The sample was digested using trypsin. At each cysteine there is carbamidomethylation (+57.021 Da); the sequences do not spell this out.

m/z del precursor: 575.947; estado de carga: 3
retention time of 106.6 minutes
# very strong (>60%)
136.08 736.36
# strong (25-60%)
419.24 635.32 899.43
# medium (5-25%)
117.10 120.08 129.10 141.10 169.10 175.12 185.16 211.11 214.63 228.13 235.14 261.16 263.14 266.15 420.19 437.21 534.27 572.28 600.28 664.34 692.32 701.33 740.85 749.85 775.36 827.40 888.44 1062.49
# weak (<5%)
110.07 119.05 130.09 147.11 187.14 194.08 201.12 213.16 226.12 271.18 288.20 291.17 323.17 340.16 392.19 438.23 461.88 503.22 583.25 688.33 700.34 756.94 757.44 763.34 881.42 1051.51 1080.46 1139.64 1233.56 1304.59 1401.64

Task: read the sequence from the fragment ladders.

Precursor m/z 575.947 at 3+ works out to 1724.819 Da neutral mass.

y series, C-terminal end first, starting from the mass of water plus a proton (19.018):
y1 175.12: +156.10 = R
y2 288.20: +113.08 = L/I
y3 419.24: +131.04 = M
y4 534.27: +115.03 = D
y5 635.32: +101.05 = T
y6 736.36: +101.04 = T
y7 899.43: +163.07 = Y
y8 1062.49: +163.06 = Y
y10 1233.56: +171.07 = a gap that could be G + N
y11 1304.59: +71.03 = A
y12 1401.64: +97.05 = P
Beyond the last y ion, up to the whole peptide (MH+): 324.19 = a gap, left open

For the b series, read from the N-terminus and start from a proton (1.007):
b2 228.13: +227.12 = a gap that could be A + R, or L/I + N, or Q + V
b ion 664.34: +436.21 = a gap, left open
b ion 827.40: +163.06 = Y

b 228.13 plus y 1401.64 differs from the neutral mass plus two protons by 97.06 = P

That gives [227.12]PPA[171.07]YYTTDMLR; these steps do not settle the rest. L stands for leucine or isoleucine, which have the same mass.

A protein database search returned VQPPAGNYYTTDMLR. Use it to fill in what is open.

The gap of 227.12 is VQ, calculated 227.127.
The gap of 171.07 is GN, calculated 171.064.
Peptide mass: 1724.819 Da (calculated).

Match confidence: confident
Ion assignments: 136.08 immonium Y, 141.10 int(PA-28), 169.10 int(PA), 175.12 y1, 211.11 b2-17, 226.12 int(QP), 228.13 b2, 266.15 int(PPA), 271.18 y2-17, 288.20 y2, 323.17 int(QPP), 340.16 int(PAGN), 419.24 y3, 437.21 int(PPAGN), 503.22 int(PAGNY), 534.27 y4, 600.28 int(PPAGNY), 635.32 y5, 664.34 b7, 692.32 y12-18^2+, 701.33 y12^2+, 736.36 y6, 740.85 y13-18^2+, 749.85 y13^2+, 827.40 b8, 881.42 y7-18, 899.43 y7, 1062.49 y8, 1233.56 y10, 1304.59 y11, 1401.64 y12